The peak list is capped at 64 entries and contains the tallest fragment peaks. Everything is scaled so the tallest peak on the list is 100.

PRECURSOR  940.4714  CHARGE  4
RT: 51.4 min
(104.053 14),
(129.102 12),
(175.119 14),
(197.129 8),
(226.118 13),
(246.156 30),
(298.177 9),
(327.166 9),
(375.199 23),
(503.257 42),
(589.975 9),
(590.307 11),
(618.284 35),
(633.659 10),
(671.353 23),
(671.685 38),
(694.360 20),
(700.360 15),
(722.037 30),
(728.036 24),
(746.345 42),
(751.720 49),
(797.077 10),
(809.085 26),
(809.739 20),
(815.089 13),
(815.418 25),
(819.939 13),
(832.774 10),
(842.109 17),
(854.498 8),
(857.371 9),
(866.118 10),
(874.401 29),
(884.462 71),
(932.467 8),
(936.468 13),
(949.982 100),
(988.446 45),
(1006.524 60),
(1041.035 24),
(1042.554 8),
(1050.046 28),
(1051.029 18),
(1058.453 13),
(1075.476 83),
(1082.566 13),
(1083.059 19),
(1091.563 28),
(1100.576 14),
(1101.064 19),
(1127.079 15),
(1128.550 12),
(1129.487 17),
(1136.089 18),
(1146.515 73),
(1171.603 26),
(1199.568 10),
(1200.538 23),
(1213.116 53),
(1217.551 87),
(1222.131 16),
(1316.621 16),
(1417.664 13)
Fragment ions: 104.05 = Imm-M; 175.12 = y1; 197.13 = b2; 246.16 = y2; 298.18 = b3; 375.20 = y3; 503.26 = y5; 589.98 = b16^3+; 590.31 = b16^3+ M+1; 618.28 = y6; 633.66 = b17^3+; 671.35 = b18^3+; 671.69 = b18^3+ M+1; 700.36 = b19^3+; 746.35 = y7; 815.09 = b23^3+; 815.42 = b23^3+ M+1; 819.94 = b15^2+; 854.50 = b8; 857.37 = y8-NH3; 874.40 = y8; 884.46 = b16^2+; 949.98 = b17^2+; 988.45 = y9; 1006.52 = b18^2+; 1041.04 = b19-H2O^2+; 1050.05 = b19^2+; 1058.45 = y10-NH3; 1075.48 = y10; 1091.56 = b20-H2O^2+; 1127.08 = b21-H2O^2+; 1129.49 = y11-NH3; 1136.09 = b21^2+; 1146.52 = y11; 1171.60 = b22^2+; 1200.54 = y12-NH3; 1213.12 = b23-H2O^2+; 1217.55 = y12; 1222.13 = b23^2+; 1316.62 = y13; 1417.66 = y14
Hits:
  PVTLKLSDEEARDLAEMLSTAATVAASNQQDGAEAR (99%)
Modified residues: none
Elemental formula: C155H260N46O60S
Theoretical neutral mass: 3757.8429 Da
Matched intensity: 76%
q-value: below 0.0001
From protein: Uncharacterized protein (Amuc_1601, B2ULN4)
Protein's organism: Akkermansia muciniphila
Stretches of unproven order: P1-V2, L4-D8, E9-A15, T20-A21, G32-A33

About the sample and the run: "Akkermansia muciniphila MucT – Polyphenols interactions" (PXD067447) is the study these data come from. Source species: Akkermansia muciniphila ATCC BAA-835. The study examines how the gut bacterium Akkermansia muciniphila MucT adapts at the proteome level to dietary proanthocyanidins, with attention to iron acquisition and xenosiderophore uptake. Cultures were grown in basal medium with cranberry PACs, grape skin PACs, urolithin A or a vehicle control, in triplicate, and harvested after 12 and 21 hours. Recorded for this sample: strain: MucT (ATCC BAA-835); material: cells; medium: basal medium; treatment: vehicle control; time: 21 h. Enzyme used for proteolysis: trypsin. The measurements used Orbitrap Exploris 480 as the mass spectrometer and HCD for fragmentation.